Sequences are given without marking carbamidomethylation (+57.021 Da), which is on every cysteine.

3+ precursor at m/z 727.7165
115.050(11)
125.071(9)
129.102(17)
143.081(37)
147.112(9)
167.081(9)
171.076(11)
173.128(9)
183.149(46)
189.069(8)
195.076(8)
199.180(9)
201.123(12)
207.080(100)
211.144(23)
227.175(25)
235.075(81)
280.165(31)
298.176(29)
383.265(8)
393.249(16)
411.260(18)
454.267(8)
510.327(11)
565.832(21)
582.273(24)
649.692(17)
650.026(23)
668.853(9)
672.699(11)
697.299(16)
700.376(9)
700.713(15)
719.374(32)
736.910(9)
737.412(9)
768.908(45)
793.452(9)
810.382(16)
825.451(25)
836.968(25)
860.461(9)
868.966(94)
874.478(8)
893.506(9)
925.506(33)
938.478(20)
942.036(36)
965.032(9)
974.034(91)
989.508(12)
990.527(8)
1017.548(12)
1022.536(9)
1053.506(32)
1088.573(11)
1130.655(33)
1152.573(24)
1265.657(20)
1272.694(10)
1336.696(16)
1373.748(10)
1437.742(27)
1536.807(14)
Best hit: M(+15.99)SPLSIVTALVDKIDM(+15.99)CKK
Confidence: secure, 99%
Intensity explained: 82%
Bond coverage: 16 of 18
Organism: Homo sapiens
Residues the ladder does not order: M16-K18
Interpreted peaks: 207.080 a2 | 868.966 y15^2+ | 974.034 y17^2+ | 235.075 b2 | 183.149 int(PL-CO) | 768.908 y13^2+ | 942.036 y17-CH4SO^2+ | 925.506 y16^2+ | 1053.506 y8 | 719.374 y12^2+ | 280.165 int(SPL-H2O) | 298.176 int(SPL) | 1437.742 y12 | 836.968 y15-CH4SO^2+ | 825.451 y14^2+ | 1152.573 y9 | 582.273 y4 | 211.144 int(PL) | 650.026 y17^3+ iso1 | 1265.657 y10 | 938.478 y7 | 411.260 int(PLSI) | 129.102 y1-H2O | 649.692 y17^3+ | 810.382 y6 | 1336.696 y11 | 697.299 y5 | 1536.807 y13 | 201.123 int(LS) | 1017.548 y18^2+ | 989.508 y8-CH4SO | 510.327 int(PLSIV) | 171.076 b2-CH4SO | 1088.573 y9-CH4SO | 1373.748 y12-CH4SO | 1272.694 y11-CH4SO | 147.112 y1 | 737.412 y13-CH4SO^2+ iso1 | 893.506 y16-CH4SO^2+ | 793.452 y14-CH4SO^2+ | 860.461 y15-NH3^2+ | 736.910 y13-CH4SO^2+ | 965.032 y17-H2O^2+ | 173.128 int(LS-CO) | 668.853 y11^2+ | 874.478 y7-CH4SO

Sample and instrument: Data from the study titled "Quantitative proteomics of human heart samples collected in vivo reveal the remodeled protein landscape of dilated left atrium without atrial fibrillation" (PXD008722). The specimen is from Homo sapiens. Recorded for this sample: material: right atrium biopsy; clinical group: mitral valve regurgitation; fraction: 7. Peptides were produced with trypsin as the protease. For these measurements the instrument was Q Exactive and fragmentation was done by HCD.